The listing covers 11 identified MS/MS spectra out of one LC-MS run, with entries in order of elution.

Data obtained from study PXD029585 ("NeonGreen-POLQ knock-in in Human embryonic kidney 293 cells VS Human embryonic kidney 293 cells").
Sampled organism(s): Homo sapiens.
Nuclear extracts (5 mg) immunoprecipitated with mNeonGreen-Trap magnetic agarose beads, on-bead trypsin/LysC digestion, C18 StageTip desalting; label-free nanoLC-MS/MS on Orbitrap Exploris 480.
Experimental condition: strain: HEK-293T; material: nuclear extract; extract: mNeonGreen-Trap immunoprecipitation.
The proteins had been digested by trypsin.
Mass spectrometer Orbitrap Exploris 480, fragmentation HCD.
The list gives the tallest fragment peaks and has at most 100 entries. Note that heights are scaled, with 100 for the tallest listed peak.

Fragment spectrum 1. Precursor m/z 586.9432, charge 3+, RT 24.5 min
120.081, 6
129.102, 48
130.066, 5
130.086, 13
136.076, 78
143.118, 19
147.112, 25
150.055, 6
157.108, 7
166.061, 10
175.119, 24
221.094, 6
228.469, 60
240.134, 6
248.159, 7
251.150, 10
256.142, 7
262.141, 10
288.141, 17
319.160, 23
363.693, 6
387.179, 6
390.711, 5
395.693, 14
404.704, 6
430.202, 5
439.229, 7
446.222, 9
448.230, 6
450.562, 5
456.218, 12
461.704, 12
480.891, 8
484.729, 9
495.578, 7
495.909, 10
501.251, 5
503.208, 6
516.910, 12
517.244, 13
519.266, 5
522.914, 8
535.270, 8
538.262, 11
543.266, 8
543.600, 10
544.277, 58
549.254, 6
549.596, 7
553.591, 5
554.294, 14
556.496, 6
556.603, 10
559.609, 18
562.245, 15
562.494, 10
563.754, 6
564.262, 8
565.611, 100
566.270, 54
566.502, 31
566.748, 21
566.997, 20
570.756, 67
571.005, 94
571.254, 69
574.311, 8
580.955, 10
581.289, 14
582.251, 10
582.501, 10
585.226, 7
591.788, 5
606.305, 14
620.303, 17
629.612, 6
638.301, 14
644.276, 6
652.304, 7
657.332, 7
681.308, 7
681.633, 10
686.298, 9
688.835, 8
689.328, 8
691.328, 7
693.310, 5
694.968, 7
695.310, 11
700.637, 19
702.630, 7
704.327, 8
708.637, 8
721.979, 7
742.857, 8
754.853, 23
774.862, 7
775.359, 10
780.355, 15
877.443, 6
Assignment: M[+15.9949]RRDGWPAM[+15.9949]GIHGDK [0.90]
Annotation:
129.102,y1-H2O+
130.086,y1-NH3+
147.112,y1+
262.141,y2+
288.141,b4++
319.160,y3+
387.179,y7++
456.218,y4+
484.729,b8-H2O++
564.262,y10++
565.611,parent-CH4SO+++
652.304,b11++
877.443,y9-CH4SO+

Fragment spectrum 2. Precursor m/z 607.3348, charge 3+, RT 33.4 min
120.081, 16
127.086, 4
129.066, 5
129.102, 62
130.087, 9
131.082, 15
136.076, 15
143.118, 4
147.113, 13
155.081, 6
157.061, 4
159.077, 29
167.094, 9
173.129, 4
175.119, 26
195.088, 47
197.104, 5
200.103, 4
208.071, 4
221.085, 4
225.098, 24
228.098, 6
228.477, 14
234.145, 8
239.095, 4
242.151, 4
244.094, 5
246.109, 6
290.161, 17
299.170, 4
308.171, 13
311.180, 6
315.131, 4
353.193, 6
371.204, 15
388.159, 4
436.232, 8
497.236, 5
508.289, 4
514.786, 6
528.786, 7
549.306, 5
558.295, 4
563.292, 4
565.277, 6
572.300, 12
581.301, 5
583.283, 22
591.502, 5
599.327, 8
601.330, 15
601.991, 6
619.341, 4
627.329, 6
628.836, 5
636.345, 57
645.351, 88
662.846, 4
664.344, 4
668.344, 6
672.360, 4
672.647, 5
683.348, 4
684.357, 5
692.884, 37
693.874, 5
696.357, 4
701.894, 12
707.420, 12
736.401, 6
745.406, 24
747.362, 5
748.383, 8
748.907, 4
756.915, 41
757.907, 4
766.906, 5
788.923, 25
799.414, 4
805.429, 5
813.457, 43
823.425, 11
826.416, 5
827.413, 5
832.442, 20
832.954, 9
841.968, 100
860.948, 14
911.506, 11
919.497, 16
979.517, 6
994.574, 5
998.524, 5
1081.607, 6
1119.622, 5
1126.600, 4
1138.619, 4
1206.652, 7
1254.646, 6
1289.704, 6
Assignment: HGLQLGAQSPGRGTTLAR [0.90]
Annotation:
167.094,a2+
175.119,y1+
195.088,b2+
242.151,internal-LGA
290.161,b3-H2O+
299.170,internal-GLQ
308.171,b3+
311.180,internal-PGR
436.232,b4+
508.289,y10++
549.306,b5+
599.327,y12-NH3++
601.330,parent-H2O+++
627.329,y13-H2O++
636.345,y13++
692.884,y14++
756.915,y15++
805.429,b8+
813.457,y16++
832.954,y17-H2O++
841.968,y17++
911.506,y9-NH3+
998.524,y10-NH3+
1126.600,y11-NH3+
1254.646,y13-NH3+
Probable second peptide in the scan: TGSSSLPGRPSVIPDHSK [z=3] - y1+ 147.113, b2+ 159.077, y2+ 234.145, b3+ 246.109, y3+ 371.204, y5+ 583.283, y9+ 979.517, y12+ 1289.704

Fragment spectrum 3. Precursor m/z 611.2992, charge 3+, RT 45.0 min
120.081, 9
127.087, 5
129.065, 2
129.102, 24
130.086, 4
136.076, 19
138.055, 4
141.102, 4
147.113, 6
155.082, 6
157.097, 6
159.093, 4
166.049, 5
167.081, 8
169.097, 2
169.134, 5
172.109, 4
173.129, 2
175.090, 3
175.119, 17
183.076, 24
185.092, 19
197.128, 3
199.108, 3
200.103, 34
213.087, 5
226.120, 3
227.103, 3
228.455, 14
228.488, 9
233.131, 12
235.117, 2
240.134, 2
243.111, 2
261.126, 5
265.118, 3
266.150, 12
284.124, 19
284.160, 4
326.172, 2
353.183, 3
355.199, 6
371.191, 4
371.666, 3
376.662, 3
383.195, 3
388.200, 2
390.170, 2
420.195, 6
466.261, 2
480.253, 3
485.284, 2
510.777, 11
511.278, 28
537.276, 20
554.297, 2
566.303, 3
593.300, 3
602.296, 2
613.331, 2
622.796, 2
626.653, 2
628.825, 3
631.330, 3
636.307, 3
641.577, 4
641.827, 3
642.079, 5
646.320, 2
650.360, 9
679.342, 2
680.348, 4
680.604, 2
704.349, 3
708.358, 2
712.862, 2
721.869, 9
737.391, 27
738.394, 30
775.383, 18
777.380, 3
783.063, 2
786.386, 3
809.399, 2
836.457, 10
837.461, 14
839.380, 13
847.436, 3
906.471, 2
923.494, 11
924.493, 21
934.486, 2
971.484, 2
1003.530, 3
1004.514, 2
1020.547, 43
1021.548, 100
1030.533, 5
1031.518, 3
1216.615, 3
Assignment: M[+15.9949]IEPESVGDDLRQQAK [0.90]
Annotation:
129.102,y1-H2O+
130.086,y1-NH3+
147.113,y1+
197.128,b2-CH4SO+
233.131,a2+
261.126,b2+
326.172,b3-CH4SO+
390.170,b3+
712.862,y13-H2O++
721.869,y13++
777.380,y14-H2O++
786.386,y14++
1030.533,y9+
1216.615,y11+

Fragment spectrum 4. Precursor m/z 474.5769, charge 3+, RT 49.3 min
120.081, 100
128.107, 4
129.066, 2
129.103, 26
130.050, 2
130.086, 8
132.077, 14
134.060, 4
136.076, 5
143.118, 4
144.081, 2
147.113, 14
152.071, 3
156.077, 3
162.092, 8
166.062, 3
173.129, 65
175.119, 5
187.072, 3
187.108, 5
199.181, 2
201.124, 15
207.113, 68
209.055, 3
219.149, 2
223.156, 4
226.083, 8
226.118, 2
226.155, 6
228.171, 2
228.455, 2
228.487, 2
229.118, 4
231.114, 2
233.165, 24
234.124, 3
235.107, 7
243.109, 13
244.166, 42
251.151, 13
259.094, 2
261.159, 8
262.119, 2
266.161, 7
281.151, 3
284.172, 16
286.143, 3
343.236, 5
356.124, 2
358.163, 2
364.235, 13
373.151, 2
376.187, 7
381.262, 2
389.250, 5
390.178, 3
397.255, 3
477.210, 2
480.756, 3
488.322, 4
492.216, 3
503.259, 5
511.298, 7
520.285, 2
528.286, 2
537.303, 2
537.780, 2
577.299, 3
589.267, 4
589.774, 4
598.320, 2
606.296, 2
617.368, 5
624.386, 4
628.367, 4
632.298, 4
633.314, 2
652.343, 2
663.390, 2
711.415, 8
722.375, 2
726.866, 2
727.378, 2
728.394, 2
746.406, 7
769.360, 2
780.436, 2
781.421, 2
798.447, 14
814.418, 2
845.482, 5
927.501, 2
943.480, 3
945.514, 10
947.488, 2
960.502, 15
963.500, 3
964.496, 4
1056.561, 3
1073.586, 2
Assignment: SFNQFSSLNIHK [0.99]
Annotation:
120.081,immonium F
129.103,y1-H2O+
130.086,y1-NH3+
147.113,y1+
207.113,a2+
235.107,b2+
266.161,y2-H2O+
284.172,y2+
390.178,internal-FNQ
397.255,y3+
477.210,b4+
511.298,y4+
528.286,y9-H2O++
624.386,y5+
711.415,y6+
780.436,y7-H2O+
781.421,y7-NH3+
798.447,y7+
927.501,y8-H2O+
945.514,y8+
1073.586,y9+

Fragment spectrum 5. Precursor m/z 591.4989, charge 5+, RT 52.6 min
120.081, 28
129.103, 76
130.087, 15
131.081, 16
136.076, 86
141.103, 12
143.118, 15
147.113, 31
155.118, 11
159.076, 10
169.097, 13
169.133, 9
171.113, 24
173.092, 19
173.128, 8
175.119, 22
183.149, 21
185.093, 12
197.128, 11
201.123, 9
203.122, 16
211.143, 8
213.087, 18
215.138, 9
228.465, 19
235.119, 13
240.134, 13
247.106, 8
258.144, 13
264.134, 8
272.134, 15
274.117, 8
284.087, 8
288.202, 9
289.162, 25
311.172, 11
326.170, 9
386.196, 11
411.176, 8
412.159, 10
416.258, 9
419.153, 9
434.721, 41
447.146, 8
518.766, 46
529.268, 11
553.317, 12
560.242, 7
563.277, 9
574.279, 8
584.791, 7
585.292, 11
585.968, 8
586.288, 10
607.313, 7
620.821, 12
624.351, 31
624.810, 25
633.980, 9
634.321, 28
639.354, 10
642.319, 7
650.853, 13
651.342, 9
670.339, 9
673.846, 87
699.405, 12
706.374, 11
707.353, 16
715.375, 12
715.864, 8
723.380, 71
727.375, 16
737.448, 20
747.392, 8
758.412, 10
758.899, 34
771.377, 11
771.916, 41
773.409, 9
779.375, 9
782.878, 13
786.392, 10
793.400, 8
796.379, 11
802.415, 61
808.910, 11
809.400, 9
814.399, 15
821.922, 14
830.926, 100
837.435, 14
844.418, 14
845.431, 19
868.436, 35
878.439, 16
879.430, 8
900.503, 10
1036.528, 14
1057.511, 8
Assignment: QYHPVVHPLDLKYDPDPAPHMENLK [0.90]
Annotation:
129.103,y1-H2O+
130.087,y1-NH3+
136.076,immonium Y
147.113,y1+
264.134,a2+
274.117,b2-H2O+
326.170,internal-PLD
386.196,y6++
411.176,b3-H2O+
412.159,b3-NH3+
434.721,y7++
518.766,y9++
585.292,b10-NH3++
624.810,y11++
634.321,y5+
706.374,b6-H2O+
707.353,b6-NH3+
771.377,y6+
844.418,b7-NH3+
868.436,y7+
1036.528,y9+

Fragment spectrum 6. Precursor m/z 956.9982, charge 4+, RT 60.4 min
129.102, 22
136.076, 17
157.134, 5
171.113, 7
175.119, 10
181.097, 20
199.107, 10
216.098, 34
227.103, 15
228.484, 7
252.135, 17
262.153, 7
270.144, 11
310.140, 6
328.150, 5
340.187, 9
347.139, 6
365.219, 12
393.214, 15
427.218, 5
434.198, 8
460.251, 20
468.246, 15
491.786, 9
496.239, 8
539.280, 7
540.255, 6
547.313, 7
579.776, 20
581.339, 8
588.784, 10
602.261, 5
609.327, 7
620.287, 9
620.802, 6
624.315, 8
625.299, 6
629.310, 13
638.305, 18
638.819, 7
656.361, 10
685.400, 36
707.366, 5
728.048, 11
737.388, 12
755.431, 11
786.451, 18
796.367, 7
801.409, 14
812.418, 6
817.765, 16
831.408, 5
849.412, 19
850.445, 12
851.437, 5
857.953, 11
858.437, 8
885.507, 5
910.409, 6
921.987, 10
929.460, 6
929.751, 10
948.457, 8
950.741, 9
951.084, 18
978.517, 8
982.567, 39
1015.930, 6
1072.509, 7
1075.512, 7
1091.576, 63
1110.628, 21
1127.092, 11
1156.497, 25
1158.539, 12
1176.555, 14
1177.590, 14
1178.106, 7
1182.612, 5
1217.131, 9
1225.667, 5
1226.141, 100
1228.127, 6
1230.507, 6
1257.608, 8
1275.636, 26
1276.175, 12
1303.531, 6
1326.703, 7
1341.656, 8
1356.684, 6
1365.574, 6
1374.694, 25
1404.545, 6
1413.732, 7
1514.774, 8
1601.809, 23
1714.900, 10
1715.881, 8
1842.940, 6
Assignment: TNMSSVKTPETVVPTAPELQISTSTDQPVTPKPTSR [0.99]
Annotation:
171.113,internal-TP-CO
175.119,y1+
181.097,internal-TP-H2O
199.107,internal-TP
216.098,b2+
227.103,internal-PE
252.135,internal-PTA-H2O
262.153,y2+
270.144,internal-PTA
310.140,internal-TPE-H2O
328.150,internal-TPE
340.187,internal-PEL
347.139,b3+
427.218,internal-PETV
460.251,y4+
468.246,internal-PELQ
491.786,y9++
496.239,internal-PTAPE
547.313,y10-NH3++
579.776,b11-H2O++
588.784,b11++
602.261,b6-H2O+
609.327,internal-PTAPEL
629.310,b12-H2O++
638.305,b12++
685.400,y6+
707.366,y13++
728.048,y20+++
786.451,y7+
801.409,y15++
817.765,y23+++
831.408,b8-H2O+
849.412,b8+
857.953,y16++
885.507,y8+
921.987,y17++
978.517,y18++
982.567,y9+
1075.512,b10+
1091.576,y20++
1110.628,y10+
1127.092,y21++
1158.539,b11-H2O+
1176.555,b11+
1217.131,y23-H2O++
1225.667,y11+
1226.141,y23++
1257.608,b12-H2O+
1275.636,b12+
1326.703,y12+
1356.684,b13-H2O+
1374.694,b13+
1413.732,y13+
1514.774,y14+
1601.809,y15+
1714.900,y16+
1842.940,y17+

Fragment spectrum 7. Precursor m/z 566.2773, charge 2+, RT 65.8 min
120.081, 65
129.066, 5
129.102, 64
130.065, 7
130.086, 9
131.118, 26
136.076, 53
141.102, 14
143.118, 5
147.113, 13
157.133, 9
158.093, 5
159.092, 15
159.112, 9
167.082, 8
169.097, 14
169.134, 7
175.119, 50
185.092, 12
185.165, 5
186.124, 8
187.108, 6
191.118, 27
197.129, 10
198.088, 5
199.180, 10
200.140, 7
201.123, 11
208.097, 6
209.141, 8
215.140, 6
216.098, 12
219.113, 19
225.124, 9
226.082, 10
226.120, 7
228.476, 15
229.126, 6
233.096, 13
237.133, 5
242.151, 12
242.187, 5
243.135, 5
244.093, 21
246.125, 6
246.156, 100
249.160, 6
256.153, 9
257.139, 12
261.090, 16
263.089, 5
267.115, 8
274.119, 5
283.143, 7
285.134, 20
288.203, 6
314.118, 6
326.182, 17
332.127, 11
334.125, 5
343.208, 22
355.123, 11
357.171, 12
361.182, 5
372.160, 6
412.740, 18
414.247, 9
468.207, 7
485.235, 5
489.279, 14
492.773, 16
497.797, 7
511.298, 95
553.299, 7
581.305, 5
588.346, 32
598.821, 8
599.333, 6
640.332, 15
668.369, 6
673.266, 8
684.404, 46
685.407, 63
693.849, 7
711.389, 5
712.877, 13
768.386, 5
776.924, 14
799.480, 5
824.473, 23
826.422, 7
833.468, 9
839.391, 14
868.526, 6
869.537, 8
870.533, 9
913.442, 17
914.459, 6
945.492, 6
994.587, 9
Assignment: AFSWSSAFTK [0.90]
Annotation:
120.081,immonium F
129.102,y1-H2O+
130.086,y1-NH3+
147.113,y1+
159.092,immonium W
191.118,a2+
219.113,b2+
553.299,y5+
640.332,y6+
913.442,y8+
Probable second peptide in the scan: LQNEILKDLSDGIHVVKDAR [z=4] - y1+ 175.119, b2+ 242.151, y2+ 246.156, y3+ 361.182, b4+ 485.235, y4+ 489.279, y5+ 588.346, y7+ 824.473, y9+ 994.587

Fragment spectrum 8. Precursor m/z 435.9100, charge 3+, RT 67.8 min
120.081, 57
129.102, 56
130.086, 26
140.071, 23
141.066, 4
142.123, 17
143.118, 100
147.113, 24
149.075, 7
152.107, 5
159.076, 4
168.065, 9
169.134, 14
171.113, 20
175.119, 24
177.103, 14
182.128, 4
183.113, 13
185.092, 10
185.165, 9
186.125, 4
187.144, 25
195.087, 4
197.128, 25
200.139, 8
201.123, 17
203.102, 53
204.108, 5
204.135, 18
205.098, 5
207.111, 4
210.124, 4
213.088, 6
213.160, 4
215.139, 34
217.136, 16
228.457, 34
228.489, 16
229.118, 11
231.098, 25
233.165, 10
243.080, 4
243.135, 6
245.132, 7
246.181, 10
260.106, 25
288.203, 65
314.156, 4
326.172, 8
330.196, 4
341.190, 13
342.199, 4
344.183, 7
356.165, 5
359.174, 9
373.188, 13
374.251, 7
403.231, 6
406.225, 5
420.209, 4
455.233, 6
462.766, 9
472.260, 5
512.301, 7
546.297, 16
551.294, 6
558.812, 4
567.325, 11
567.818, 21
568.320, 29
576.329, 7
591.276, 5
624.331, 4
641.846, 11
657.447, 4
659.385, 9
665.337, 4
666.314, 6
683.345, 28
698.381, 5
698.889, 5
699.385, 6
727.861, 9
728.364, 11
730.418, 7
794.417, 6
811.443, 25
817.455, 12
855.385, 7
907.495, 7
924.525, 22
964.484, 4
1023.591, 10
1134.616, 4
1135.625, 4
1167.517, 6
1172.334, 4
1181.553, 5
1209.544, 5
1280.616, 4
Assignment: LDLFSALGDAKR [0.90]
Annotation:
120.081,immonium F
175.119,y1+
201.123,a2+
229.118,b2+
330.196,y6++
342.199,b3+
374.251,y3+
546.297,y5+
659.385,y6+
730.418,y7+
817.455,b8+

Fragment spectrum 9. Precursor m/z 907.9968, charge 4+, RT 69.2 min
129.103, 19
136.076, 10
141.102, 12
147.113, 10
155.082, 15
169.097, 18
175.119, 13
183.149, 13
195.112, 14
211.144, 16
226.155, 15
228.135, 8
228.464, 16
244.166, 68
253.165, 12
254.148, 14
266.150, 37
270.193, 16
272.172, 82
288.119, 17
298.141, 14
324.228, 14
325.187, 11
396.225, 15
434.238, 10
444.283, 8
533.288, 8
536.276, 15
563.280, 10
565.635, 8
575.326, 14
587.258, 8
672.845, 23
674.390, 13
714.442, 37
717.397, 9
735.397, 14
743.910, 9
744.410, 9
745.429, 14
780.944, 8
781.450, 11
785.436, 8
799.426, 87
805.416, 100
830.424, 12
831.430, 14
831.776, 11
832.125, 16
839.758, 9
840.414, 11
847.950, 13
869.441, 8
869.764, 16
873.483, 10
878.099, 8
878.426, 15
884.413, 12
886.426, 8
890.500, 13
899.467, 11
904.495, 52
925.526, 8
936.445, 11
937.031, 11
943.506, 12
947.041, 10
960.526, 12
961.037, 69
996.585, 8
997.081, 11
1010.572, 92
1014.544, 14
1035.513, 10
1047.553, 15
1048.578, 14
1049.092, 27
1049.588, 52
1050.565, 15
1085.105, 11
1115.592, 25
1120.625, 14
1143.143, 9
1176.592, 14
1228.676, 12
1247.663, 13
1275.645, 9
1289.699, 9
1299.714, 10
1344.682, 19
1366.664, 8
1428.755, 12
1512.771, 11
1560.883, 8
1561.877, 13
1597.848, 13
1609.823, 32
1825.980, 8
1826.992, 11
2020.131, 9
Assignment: IRPPHLPPTSASSQQPLLVPPAPAESSQAVMSLPK [0.99]
Annotation:
129.103,y1-H2O+
141.102,internal-PA-CO
147.113,y1+
169.097,internal-PA
175.119,b3-H2O++
183.149,internal-LP-CO
195.112,internal-PP
211.144,internal-LP
226.155,y2-H2O+
244.166,y2+
253.165,b2-NH3+
266.150,internal-PPA
270.193,b2+
288.119,internal-AES
298.141,internal-PAE
324.228,internal-PLL
434.238,internal-PPAPA
444.283,y4+
533.288,b15+++
563.280,internal-PPAPAE
565.635,b16+++
575.326,y5+
672.845,y13++
674.390,y6+
714.442,b6+
735.397,b14++
745.429,y7+
799.426,b15++
805.416,y16++
847.950,b16++
873.483,y8+
904.495,b17++
960.526,y9+
961.037,b18++
1010.572,b19++
1047.553,y10+
1143.143,b22++
1176.592,y11+
1344.682,y13+
1512.771,y15+
1597.848,b15+
1609.823,y16+
2020.131,b19+

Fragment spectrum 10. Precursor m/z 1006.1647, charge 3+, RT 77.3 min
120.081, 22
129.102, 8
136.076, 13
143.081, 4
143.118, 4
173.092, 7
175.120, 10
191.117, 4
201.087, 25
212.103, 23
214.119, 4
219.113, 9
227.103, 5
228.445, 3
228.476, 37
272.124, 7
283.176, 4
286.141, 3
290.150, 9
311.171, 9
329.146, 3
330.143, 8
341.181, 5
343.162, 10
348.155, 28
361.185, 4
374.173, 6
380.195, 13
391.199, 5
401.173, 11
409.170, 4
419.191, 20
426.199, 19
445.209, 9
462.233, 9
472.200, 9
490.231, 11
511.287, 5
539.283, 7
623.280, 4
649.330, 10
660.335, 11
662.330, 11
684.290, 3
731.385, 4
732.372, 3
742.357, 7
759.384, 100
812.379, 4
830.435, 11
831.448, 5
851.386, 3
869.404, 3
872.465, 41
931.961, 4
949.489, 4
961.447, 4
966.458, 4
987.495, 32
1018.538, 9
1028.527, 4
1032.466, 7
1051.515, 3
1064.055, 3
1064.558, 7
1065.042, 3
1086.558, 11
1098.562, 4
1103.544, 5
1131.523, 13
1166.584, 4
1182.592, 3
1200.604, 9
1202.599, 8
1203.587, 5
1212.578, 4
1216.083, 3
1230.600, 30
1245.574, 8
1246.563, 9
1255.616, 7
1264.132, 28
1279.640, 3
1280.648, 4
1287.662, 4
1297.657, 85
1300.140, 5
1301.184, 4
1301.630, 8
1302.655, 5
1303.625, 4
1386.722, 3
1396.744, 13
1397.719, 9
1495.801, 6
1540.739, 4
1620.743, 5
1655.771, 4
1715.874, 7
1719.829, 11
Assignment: AEFAAPSTDAPDKGYVVPNVDLPPLCSSR [0.99]
Annotation:
120.081,immonium F
136.076,immonium Y
143.081,internal-AA
173.092,a2+
175.120,y1+
191.117,internal-FA-CO
201.087,b2+
212.103,internal-PN
214.119,internal-NV
219.113,internal-FA
286.141,internal-PST
290.150,internal-FAA
311.171,internal-VPN
329.146,internal-NVD
330.143,b3-H2O+
341.181,internal-PDK
348.155,b3+
380.195,y7++
391.199,a4+
419.191,b4+
426.199,internal-PNVD
462.233,a5+
490.231,b5+
539.283,internal-PNVDL
649.330,y12++
660.335,internal-PDKGYV
662.330,y6+
742.357,y7-NH3+
759.384,y7+
872.465,y8+
987.495,y9+
1028.527,y19++
1064.055,y20++
1064.558,y20++ 13C
1086.558,y10+
1182.592,y11-H2O+
1200.604,y11+
1255.616,y24-NH3++
1264.132,y24++
1279.640,y12-H2O+
1280.648,y12-NH3+
1297.657,y12+
1396.744,y13+
1495.801,y14+
1620.743,b16+
1715.874,y16+
1719.829,b17+

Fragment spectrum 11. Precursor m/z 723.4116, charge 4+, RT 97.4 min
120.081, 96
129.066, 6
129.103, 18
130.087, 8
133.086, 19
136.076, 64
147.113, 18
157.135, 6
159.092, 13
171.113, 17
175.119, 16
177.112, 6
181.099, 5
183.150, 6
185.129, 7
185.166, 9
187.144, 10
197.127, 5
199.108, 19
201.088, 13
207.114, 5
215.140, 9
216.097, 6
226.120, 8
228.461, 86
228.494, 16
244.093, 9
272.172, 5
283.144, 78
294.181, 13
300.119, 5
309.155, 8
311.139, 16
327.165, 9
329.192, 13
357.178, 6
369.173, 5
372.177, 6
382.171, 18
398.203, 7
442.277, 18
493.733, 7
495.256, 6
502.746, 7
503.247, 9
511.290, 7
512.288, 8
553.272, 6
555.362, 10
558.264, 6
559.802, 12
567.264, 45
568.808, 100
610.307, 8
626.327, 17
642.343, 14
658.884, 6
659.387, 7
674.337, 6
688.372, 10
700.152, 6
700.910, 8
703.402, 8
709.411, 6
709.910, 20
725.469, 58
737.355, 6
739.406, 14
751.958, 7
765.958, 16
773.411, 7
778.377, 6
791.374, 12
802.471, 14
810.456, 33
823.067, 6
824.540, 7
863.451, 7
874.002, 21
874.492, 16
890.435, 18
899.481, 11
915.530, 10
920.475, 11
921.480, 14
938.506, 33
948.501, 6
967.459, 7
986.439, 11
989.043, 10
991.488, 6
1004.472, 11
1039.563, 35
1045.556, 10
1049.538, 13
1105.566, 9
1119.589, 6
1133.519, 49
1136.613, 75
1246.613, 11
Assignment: RAVLETIRTYLTITDTQLVNSLLEK [0.90]
Annotation:
129.103,y1-H2O+
130.087,y1-NH3+
136.076,immonium Y
147.113,y1+
658.884,b11++
659.387,b11++ 13C
700.910,b12-NH3++
703.402,y6+
709.411,b12++
765.958,b13++
802.471,y7+
874.002,b15++